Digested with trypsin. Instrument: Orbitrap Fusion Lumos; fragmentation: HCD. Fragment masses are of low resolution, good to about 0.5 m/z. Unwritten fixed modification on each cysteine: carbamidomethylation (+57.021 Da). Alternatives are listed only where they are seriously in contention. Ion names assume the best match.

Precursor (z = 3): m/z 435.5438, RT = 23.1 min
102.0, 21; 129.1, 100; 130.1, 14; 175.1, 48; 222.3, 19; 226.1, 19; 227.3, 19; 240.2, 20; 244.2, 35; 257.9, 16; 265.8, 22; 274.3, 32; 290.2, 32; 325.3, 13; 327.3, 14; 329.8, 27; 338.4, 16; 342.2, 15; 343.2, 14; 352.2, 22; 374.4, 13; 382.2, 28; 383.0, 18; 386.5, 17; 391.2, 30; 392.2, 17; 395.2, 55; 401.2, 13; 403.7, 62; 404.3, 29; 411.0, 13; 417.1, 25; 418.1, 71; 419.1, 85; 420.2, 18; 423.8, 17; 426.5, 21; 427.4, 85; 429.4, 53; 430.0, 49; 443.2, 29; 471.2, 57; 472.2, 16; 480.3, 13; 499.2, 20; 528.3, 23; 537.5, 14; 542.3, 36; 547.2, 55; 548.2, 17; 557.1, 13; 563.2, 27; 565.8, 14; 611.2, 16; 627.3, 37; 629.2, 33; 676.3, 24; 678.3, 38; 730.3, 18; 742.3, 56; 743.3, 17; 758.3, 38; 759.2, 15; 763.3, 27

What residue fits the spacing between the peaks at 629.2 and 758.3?
A residue mass of 129.0, that of glutamate (E), matches the observed gap of 129.1.

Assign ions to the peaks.
y(1) 175.1 | y(4)++ 274.3 | y(2) 290.2 | b(3) 342.2 | y(6)++ 382.2 | y(3)-H2O 401.2 | y(7)++ 418.1 | y(3) 419.1 | y(3) iso1 420.2 | precursor-H2O+++ 429.4 | a(4) 443.2 | b(4) 471.2 | b(4) iso1 472.2 | b(5) 542.3 | y(4) 547.2 | y(4) iso1 548.2 | b(10)++ 565.8 | b(6)-H2O 611.2 | b(6) 629.2 | y(5) 676.3 | b(7) 758.3 | b(7) iso1 759.2 | y(6) 763.3

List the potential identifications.
GRQEASEKEDR
Confidence: 99%